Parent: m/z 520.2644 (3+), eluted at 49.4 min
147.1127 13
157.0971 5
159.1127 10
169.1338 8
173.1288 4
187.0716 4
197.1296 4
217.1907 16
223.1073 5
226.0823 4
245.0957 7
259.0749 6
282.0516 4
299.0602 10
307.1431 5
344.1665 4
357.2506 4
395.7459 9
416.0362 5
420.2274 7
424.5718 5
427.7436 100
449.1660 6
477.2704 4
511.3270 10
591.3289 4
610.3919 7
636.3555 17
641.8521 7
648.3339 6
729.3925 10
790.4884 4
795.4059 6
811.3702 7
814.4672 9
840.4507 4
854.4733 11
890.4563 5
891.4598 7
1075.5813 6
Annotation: {"y1": 147.1127, "y7": 840.4507, "y8 2+": 477.2704, "y10 2+": 591.3289, "y11 2+": 641.8521, "b2-H2O": 259.0749}
Best candidate: [Acetyl]-SM[Oxidation]TDLLHAEDIKK
Confidence: probable
Other contenders: none found
Mods: acetylation on the N-terminus and oxidation on M2 | Formula: C66H111N17O24S | Explained intensity: 10% | Backbone bonds with an ion: 5 of 12 | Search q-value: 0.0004 | From protein: Parvalbumin alpha (PVALB, Q0VCG3) | Protein positions: 2-14 | Protein's organism: Bos taurus

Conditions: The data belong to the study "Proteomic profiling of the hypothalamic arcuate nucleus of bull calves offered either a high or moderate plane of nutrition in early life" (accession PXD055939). Organism: Bos taurus. Sample details: material: hypothalamic arcuate nucleus. For digestion, trypsin was used. Run on Q Exactive HF, fragmented with HCD.